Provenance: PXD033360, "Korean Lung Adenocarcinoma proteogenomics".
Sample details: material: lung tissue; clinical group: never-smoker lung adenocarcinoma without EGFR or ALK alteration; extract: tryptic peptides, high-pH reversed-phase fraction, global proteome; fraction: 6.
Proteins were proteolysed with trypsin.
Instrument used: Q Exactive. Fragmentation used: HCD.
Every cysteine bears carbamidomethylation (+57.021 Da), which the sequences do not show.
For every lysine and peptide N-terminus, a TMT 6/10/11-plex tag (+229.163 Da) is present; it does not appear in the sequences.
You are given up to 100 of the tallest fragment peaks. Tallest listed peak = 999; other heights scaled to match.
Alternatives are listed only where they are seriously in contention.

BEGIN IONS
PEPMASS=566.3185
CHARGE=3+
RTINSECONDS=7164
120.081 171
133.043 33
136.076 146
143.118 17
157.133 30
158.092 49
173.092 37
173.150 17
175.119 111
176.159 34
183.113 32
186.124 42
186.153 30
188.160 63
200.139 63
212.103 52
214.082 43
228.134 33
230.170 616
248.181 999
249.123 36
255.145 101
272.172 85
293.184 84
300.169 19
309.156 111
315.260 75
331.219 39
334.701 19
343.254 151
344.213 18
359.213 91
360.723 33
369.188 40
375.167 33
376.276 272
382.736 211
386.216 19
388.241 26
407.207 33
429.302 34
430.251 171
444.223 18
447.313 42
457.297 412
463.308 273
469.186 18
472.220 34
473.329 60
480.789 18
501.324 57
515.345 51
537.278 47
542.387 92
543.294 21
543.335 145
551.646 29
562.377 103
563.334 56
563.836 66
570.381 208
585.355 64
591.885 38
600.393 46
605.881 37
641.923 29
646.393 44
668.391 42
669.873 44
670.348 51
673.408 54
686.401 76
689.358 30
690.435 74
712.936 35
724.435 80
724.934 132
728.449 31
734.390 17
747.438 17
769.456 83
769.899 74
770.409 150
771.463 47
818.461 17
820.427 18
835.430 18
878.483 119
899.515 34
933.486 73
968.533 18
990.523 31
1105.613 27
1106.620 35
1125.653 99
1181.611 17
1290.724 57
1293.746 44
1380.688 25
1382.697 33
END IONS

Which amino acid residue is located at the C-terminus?
Lysine (K).

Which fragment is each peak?
376.276 is y1 +K; 382.736 is y4^2 +TMR; 669.873 is y9^2; 359.213 is b1 +E; 430.251 is b2 +A; 543.335 is b3 +I; 818.461 is b5 +FQ; 933.486 is b6 +D; 646.393 is y3-NH3; 747.438 is y4-NH3; 990.523 is y6-NH3; 331.219 is a1; 120.081 is imm F; 230.170 is tag ion

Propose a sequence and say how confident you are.
EAIFQDTMRK 98%